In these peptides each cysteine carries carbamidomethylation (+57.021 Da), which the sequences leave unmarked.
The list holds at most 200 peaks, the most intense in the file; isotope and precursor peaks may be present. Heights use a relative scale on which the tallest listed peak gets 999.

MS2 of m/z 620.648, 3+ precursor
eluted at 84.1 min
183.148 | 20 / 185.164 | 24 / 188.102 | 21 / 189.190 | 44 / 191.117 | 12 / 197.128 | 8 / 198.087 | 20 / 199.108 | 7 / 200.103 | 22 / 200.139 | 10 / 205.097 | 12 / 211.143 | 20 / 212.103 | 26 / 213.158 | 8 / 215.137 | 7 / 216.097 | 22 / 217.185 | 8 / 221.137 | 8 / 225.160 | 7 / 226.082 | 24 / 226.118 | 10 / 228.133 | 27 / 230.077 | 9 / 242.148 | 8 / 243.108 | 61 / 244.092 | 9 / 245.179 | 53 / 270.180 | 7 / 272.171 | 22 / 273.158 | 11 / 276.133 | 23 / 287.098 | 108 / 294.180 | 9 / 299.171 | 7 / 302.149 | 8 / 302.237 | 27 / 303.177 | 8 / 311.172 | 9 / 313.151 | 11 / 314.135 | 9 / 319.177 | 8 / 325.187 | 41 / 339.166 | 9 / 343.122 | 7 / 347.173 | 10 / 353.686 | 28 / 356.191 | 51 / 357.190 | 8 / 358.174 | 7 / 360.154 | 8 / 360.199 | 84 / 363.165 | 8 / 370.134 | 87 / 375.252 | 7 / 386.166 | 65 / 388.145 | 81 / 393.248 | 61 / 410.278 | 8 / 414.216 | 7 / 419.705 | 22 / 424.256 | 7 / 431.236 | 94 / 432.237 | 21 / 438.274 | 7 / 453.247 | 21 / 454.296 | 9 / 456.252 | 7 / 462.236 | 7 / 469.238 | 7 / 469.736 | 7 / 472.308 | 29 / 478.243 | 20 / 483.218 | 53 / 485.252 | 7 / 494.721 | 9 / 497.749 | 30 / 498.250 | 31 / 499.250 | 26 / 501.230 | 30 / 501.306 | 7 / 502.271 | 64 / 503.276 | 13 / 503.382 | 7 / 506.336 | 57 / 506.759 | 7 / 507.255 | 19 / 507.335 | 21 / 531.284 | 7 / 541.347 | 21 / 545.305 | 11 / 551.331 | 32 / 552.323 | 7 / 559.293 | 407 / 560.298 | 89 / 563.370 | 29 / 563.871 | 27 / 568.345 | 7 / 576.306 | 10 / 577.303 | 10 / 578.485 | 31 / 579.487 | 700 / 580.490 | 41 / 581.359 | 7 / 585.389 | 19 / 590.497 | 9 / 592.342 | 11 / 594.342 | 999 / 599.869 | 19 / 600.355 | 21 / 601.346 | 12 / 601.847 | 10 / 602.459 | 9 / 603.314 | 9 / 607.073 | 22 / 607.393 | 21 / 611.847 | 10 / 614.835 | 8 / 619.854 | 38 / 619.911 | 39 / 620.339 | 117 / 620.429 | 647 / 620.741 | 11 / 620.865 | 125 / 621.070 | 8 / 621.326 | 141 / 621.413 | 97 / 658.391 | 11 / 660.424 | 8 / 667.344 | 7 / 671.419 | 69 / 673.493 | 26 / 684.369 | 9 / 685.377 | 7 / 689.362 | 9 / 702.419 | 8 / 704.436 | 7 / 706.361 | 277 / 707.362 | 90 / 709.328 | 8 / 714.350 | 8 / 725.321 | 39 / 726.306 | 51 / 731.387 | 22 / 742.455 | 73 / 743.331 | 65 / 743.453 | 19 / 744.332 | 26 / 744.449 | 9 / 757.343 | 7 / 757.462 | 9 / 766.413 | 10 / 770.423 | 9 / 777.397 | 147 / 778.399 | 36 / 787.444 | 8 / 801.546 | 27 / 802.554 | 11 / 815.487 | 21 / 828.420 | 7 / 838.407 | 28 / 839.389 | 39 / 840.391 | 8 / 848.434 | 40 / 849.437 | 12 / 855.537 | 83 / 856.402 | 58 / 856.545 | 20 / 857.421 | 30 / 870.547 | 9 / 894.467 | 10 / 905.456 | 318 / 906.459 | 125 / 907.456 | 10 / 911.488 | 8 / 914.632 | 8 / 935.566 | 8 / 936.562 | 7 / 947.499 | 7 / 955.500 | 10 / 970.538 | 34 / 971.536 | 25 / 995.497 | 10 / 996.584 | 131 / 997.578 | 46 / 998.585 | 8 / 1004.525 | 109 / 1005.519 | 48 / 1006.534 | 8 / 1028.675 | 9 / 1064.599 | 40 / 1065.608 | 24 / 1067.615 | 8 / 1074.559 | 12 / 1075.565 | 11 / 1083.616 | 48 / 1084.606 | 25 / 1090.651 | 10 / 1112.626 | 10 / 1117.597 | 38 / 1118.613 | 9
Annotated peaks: 200.103 internal-GAA, 228.133 internal-VGA, 270.180 internal-LVG, 276.133 internal-AFG, 287.098 b2, 299.171 internal-VGAA, 303.177 y2, 347.173 internal-GAAF, 353.686 y7++, 356.191 internal-LNQ, 360.154 a3, 360.199 y3, 370.134 b3-H2O, 388.145 b3, 431.236 y4, 432.237 y4 M+1, 483.218 b4-H2O, 501.230 b4, 502.271 y5, 503.276 y5 M+1, 559.293 y6, 560.298 y6 M+1, 706.361 y7, 707.362 y7 M+1, 725.321 b6-H2O, 726.306 b6-NH3, 743.331 b6, 744.332 b6 M+1, 777.397 y8, 778.399 y8 M+1, 838.407 b7-H2O, 839.389 b7-NH3, 840.391 b7-NH3 M+1, 848.434 y9, 849.437 y9 M+1, 905.456 y10, 906.459 y10 M+1, 907.456 y10 M+2, 1004.525 y11, 1117.597 y12
Peptide candidates: {"[+43.0058]-ENTLNQLVGAAFGAAGQR": 0.99}
Molecular formula: C78H126N26O27
Monoisotopic mass: 1858.9286 Da
Cleavages seen: 14 of 17
Organism: Homo sapiens

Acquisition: Sample source (organism): Homo sapiens. Recorded for this sample: strain: BT-474; material: cultured breast cancer cells; extract: full proteome, hydrophilic strong anion exchange fractionation; fraction: 4. Protein digestion was performed with trypsin. Peptides were fragmented with HCD.